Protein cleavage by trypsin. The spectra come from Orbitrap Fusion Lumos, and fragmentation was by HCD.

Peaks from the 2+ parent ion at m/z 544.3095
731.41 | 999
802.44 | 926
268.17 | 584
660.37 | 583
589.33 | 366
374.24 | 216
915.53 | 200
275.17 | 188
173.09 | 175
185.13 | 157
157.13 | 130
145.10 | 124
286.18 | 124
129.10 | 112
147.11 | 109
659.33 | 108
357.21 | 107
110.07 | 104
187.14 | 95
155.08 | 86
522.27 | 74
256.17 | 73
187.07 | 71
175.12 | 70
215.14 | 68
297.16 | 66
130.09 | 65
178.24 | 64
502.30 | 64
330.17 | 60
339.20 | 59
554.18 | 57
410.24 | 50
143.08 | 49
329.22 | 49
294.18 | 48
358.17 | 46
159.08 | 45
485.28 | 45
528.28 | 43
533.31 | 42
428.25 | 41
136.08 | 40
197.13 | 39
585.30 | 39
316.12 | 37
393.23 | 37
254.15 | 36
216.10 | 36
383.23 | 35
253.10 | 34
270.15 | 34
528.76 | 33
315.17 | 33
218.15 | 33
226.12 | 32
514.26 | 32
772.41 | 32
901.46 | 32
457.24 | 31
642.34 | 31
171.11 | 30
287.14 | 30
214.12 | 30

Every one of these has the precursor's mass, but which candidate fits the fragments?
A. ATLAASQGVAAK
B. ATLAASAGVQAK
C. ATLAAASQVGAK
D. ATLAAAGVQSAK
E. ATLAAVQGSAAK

Option C. Ion matches (b and y): 10 for A, 11 for B, 14 for C, 11 for D and 10 for E.

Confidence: 0.99
Fragment matches: 129.10 = y1-H2O, 130.09 = y1-NH3, 143.08 = internal-AA, 145.10 = a2, 147.11 = y1, 155.08 = b2-H2O, 157.13 = internal-LA-CO, 159.08 = internal-AS, 173.09 = b2, 185.13 = internal-LA, 187.14 = internal-TL-CO, 197.13 = internal-TL-H2O, 214.12 = internal-AAA, 215.14 = internal-TL, 216.10 = internal-SQ, 218.15 = y2, 256.17 = internal-LAA, 268.17 = b3-H2O, 275.17 = y3, 286.18 = b3, 287.14 = internal-ASQ, 297.16 = internal-SQV-H2O, 315.17 = internal-SQV, 329.22 = a4, 339.20 = b4-H2O, 357.21 = b4, 374.24 = y4, 410.24 = b5-H2O, 428.25 = b5, 485.28 = y5-NH3, 502.30 = y5, 589.33 = y6, 660.37 = y7, 731.41 = y8, 802.44 = y9, 915.53 = y10
Probably co-isolated: GEEIHEFAR (2+, m/z 544.26): 175.12 = y1, 187.07 = b2, 316.12 = b3, 393.23 = y3, 522.27 = y4, 659.33 = y5, 772.41 = y6, 901.46 = y7